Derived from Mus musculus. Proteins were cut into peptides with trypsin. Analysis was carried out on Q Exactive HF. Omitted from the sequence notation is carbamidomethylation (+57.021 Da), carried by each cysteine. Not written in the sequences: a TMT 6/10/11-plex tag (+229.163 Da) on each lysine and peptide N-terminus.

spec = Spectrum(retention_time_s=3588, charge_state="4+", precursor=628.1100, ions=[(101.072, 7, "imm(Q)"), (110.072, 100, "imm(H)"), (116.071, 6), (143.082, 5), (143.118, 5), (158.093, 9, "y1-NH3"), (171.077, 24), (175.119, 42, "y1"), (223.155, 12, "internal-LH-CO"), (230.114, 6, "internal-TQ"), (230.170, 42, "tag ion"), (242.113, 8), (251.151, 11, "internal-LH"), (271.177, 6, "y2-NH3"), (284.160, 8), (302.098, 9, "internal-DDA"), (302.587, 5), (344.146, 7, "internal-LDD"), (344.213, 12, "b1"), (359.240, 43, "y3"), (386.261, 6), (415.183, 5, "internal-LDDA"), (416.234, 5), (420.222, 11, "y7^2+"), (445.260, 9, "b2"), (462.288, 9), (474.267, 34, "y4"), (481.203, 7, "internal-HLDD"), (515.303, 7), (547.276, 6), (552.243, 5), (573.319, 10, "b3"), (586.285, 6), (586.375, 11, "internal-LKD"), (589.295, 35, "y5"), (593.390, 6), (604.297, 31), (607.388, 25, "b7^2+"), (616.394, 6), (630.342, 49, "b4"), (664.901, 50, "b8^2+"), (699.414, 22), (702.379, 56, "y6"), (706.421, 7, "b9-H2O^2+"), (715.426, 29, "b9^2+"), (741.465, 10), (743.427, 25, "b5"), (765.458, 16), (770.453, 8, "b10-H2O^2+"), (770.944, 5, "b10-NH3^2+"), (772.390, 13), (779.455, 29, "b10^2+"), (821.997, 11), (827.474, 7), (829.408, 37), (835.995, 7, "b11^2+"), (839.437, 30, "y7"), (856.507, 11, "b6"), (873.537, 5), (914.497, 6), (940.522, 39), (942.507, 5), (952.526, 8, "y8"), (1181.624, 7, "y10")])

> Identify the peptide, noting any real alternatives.
1. NTQGILKDTQLHLDDALR: 0.99

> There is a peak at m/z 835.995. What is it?
The signal at m/z 835.995 corresponds to b11^2+, namely the first 11 residues (NTQGILKDTQL), charge 2+.

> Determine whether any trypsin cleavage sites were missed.
1 missed, following K7.

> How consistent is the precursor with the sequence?
m/z (calc) = 628.1089; error = +1.7 ppm.